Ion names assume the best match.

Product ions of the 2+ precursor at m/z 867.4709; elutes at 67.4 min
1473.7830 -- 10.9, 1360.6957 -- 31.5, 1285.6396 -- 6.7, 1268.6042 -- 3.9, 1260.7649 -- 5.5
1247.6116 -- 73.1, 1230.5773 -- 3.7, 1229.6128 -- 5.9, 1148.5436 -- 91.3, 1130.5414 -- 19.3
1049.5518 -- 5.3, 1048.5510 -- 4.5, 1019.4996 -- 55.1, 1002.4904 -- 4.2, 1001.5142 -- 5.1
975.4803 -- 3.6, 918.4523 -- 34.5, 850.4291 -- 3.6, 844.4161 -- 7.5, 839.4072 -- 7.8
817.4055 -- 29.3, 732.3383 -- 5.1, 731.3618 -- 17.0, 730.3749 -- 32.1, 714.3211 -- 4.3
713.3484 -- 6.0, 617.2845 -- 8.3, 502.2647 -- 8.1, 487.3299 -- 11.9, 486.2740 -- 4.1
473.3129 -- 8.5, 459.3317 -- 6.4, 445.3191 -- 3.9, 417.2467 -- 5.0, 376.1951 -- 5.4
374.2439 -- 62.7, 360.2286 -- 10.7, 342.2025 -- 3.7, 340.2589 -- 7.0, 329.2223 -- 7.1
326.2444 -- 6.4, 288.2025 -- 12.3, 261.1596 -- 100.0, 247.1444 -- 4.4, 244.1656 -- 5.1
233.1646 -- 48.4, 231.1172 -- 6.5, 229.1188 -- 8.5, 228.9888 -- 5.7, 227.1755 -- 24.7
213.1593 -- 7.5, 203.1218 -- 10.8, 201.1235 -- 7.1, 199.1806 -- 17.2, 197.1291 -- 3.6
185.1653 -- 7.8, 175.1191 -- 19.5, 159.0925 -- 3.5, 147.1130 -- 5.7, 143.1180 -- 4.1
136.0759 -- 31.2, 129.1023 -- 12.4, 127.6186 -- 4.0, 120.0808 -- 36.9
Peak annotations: nothing assigned
Candidate: none found

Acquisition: Sample conditions: organism: Metallosphaera javensis; material: whole cells; treatment: none (host monoculture). The sample was digested using trypsin. Instrument and fragmentation method: Orbitrap Exploris 480, HCD.